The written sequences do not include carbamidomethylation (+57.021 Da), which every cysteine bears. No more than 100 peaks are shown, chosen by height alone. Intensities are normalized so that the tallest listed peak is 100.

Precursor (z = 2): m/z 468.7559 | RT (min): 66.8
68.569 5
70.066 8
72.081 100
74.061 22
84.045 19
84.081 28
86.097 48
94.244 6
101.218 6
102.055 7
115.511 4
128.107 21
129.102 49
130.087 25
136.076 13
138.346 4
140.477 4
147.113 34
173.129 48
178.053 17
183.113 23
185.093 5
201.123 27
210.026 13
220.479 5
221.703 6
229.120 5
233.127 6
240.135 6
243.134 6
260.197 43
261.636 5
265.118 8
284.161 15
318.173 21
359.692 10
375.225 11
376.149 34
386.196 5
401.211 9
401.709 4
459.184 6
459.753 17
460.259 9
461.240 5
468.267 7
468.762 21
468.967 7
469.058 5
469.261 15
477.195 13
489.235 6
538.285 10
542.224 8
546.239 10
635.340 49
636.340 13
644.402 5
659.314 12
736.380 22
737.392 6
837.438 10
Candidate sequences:
* VTTPYDLK 99%
Theoretical neutral mass: 935.4964 Da
Matched intensity: 72%
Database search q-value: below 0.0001
Observed mass: 935.497 Da
Labelled peaks:
immonium V 72.081
y1-H2O+ 129.102
y5+ 635.340
a2+ 173.129
immonium L/I 86.097
y2+ 260.197
y1+ 147.113
int(PYD) 376.149
immonium K-NH3 84.081
b2+ 201.123
y1-NH3+ 130.087
b2-H2O+ 183.113
y6+ 736.380
immonium T 74.061
y5++ 318.173
precursor-H2O++ 459.753
b3-H2O+ 284.161
immonium Y 136.076
y5+ isotope 636.340
int(TPYD) 477.195
y3+ 375.225
y6-H2O++ 359.692
y7+ 837.438
y4+ 538.285
precursor-H2O++ isotope 460.259
immonium P 70.066
int(PYDL) 489.235
int(DL) 229.120

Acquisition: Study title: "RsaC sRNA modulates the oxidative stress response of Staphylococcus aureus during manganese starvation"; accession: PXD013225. The sample material stems from Staphylococcus aureus. Enzyme used for proteolysis: trypsin.